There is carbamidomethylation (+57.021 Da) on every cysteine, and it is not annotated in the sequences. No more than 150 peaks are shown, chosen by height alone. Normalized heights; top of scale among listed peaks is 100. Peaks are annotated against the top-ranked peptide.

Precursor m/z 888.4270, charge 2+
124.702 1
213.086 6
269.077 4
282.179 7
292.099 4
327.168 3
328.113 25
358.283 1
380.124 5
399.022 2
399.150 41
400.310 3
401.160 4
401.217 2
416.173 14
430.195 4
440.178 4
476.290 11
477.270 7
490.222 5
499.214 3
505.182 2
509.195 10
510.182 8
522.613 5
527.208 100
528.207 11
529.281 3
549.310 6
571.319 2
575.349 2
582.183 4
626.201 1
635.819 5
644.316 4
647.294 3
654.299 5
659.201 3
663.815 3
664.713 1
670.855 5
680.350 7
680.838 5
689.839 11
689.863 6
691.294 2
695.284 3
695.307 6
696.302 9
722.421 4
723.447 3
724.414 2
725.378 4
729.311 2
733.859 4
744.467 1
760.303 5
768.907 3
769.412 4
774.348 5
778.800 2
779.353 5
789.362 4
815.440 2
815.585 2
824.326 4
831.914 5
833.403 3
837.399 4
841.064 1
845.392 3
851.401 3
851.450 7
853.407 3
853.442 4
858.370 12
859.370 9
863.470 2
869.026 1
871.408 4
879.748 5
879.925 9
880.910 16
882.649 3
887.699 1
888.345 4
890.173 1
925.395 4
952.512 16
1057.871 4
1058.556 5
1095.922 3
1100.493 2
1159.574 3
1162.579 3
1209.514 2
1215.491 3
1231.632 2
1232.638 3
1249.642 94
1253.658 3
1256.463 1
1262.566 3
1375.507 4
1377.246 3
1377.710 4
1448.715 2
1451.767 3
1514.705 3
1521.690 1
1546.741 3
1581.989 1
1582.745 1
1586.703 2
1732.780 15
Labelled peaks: 213.09 = b2 | 328.11 = b3 | 399.15 = b4 | 476.29 = y4 | 499.21 = a5 | 509.20 = b5-18 | 510.18 = b5-17 | 527.21 = b5 | 528.21 = b5 isotope | 575.35 = y5 | 680.35 = y12-18^2 | 680.84 = y12-17^2 | 695.31 = b7 | 722.42 = y6 | 824.33 = b8 | 851.45 = y7 | 879.93 = prec-17^2 | 925.40 = b9 | 952.51 = y8 | 1231.63 = y11-18 | 1232.64 = y11-17 | 1249.64 = y11 | 1377.71 = y12 | 1448.72 = y13 | 1514.71 = b14 | 1546.74 = y14-17
Top hit: DPDAQPAETEFVTISR (confident)
PTMs: none
Chemical formula: C76H118N20O29
Calculated monoisotopic mass: 1774.8374 Da
Share of listed intensity explained: 53%
Bonds covered: 11 of 15
Neutral mass: 1774.839 Da
Residues the ladder does not order: D1-P2, P6-A7, T13-I14, S15-R16

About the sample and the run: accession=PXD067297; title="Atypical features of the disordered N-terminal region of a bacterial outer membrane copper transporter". The sample was obtained from Caulobacter vibrioides NA1000. Proteins were digested with trypsin. The peptides were measured on timsTOF Pro.